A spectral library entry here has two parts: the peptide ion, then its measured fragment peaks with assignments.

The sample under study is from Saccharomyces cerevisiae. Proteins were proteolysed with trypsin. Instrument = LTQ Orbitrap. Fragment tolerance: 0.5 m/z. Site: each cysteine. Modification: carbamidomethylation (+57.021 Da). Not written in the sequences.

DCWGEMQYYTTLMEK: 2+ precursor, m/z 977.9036
407.3 = 259 <y3>,
546.6 = 218,
621.6 = 393 <y5>,
654.3 = 319 <y10^2+>,
668.1 = 202,
683.1 = 227,
705.4 = 222 <y6-17>,
717.3 = 221,
722.4 = 625 <y6>,
840.5 = 999 <y13^2+>,
841.1 = 259,
880.3 = 219,
885.4 = 815 <y7>,
903.2 = 273,
905.6 = 334,
907.3 = 459 <b7>,
911.9 = 363,
934.4 = 280,
936.5 = 313,
955.9 = 253,
958.7 = 223,
959.8 = 686,
960.5 = 692,
961.5 = 265,
1013.1 = 310,
1048.4 = 611 <y8>,
1176.6 = 601 <y9>,
1215.4 = 223 <b9-18>,
1233.3 = 323 <b9>,
1307.6 = 885 <y10>,
1309.0 = 437,
1436.5 = 259 <y11>,
1448.4 = 216,
1493.7 = 951 <y12>,
1494.7 = 220 <y12 iso1>,
1530.6 = 202 <b12-18>,
1548.4 = 495 <b12>,
1661.3 = 308,
1680.5 = 234,
1808.5 = 255 <b14>
ID confidence: 99%

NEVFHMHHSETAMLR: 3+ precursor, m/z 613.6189
244.0 = 80 <b2>,
343.2 = 111 <b3>,
463.9 = 109,
472.7 = 119 <y8^2+>,
532.3 = 100,
533.0 = 246,
541.2 = 172 <y9^2+>,
568.3 = 96,
570.0 = 237,
577.2 = 235,
579.4 = 124,
583.2 = 204,
584.3 = 81,
586.2 = 92,
587.5 = 128,
589.4 = 194,
590.5 = 198,
591.5 = 213,
592.6 = 170,
594.7 = 189,
595.4 = 393,
596.4 = 299,
597.7 = 275,
598.8 = 300,
600.1 = 192,
600.9 = 111,
601.6 = 305,
602.5 = 999,
604.1 = 294,
605.0 = 169,
666.6 = 99,
675.7 = 245 <y11^2+ or b11^2+>,
739.9 = 108,
740.7 = 95,
749.2 = 675 <y12^2+>,
750.0 = 90,
789.7 = 170,
798.4 = 384 <y13^2+>,
799.1 = 322,
807.5 = 170 <y7>
ID confidence: 99%